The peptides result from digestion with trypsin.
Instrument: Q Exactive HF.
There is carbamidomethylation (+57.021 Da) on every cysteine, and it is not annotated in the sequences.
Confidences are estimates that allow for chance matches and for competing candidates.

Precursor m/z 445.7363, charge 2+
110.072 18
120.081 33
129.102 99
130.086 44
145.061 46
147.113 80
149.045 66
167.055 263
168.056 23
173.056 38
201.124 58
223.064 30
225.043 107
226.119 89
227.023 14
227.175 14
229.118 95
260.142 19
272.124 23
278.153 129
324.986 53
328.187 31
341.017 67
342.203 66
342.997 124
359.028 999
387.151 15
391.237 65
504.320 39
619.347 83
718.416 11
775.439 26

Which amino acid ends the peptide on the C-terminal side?
K (lysine).

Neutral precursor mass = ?
Using (m/z − 1.00728) × 2, the mass is 889.458 Da.

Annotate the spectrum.
y1-H2O 129.10, y1-NH3 130.09, a2 145.06, y1 147.11, b2 173.06, y2-H2O 260.14, b3 272.12, y2 278.15, internal VDL 328.19, internal DLL 342.20, b4 387.15, y3 391.24, y4 504.32, y5 619.35, y6 718.42, y7 775.44

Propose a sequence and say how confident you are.
N(deam)GVDLLMK (confident, 99%)

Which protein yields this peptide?
Actin-related protein 2/3 complex subunit 5 (Arpc5, Q9CPW4), residues 101 to 108.